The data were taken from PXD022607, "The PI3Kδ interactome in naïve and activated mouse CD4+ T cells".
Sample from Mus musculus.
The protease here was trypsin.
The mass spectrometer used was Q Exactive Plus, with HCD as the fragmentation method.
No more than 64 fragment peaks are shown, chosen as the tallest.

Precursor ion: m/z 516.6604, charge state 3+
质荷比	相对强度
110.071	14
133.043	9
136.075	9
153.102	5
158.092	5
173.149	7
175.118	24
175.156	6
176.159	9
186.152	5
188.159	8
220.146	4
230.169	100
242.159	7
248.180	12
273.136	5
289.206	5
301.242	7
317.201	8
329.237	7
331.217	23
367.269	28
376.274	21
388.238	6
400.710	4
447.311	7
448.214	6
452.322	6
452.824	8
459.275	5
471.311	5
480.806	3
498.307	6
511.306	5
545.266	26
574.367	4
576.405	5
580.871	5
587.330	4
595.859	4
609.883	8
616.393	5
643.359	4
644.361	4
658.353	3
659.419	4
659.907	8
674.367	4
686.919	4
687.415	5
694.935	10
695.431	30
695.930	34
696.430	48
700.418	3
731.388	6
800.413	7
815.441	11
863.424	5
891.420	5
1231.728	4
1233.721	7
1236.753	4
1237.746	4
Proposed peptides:
1. (+229.16)-SAAGALDK(+229.16)K(+229.16)	99%
Formula: C60[13C]12H125N14[15N]3O19; Monoisotopic mass: 1546.9651 Da; Precursor mass error: -3.7 ppm; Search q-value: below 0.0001; Protein: Volume-regulated anion channel subunit LRRC8C (Lrrc8c, Q8R502); Residues: 225-233; Observed mass: 1546.959 Da
Peak annotations: {"tag ion": 230.169, "a1": 289.206, "b1": 317.201, "y2²⁺": 367.269, "y1": 376.274, "b2": 388.238, "b3": 459.275, "y7²⁺": 580.871, "b5": 587.330, "y8²⁺": 616.393, "b6": 700.418, "b7": 815.441}